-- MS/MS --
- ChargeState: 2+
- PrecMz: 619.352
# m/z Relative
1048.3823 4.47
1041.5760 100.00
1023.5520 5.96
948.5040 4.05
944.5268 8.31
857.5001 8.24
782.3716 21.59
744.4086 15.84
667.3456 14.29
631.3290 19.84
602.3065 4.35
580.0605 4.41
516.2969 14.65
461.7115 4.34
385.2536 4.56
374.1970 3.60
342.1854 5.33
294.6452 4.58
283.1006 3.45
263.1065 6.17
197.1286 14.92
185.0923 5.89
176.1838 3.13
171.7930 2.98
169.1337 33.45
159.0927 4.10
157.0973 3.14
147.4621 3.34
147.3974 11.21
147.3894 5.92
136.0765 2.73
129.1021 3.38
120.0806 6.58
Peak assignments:
| m/z | ion |
|---|---|
| 385.25 | y3 +PIR |
| 516.30 | y4 +M |
| 631.33 | y5 +D |
| 744.41 | y6 +L |
| 857.50 | y7 +L |
| 944.53 | y8 +S |
| 1041.58 | y9 +P |
| 197.13 | b2 +PV |
| 169.13 | a2 |
| 157.10 | int. PS-CO |
| 185.09 | int. PS |
| 342.19 | int. MPI |
Candidate: PVPSLLDMPIR
Confidence: almost certain
Modified residues: none
Elemental formula: C56H96N14O15S
Monoisotopic mass: 1236.6900 Da
Matched intensity: 65%
Backbone bonds with an ion: 7 of 10
Precursor neutral mass: 1236.689 Da
Stretches of unproven order: P1-V2, P9-R11

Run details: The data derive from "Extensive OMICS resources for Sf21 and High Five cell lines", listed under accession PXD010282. Organisms in this study: Spodoptera frugiperda and Trichoplusia ni. Sample details: strain: High Five; material: cells; extract: tryptic peptides, high pH reversed-phase prefractionated; method: MaxQuant Andromeda peak list, HCD FTMS. Enzyme: trypsin. These are deconvoluted peaks, so an ion of higher charge, the precursor included, can appear at its 1+ m/z.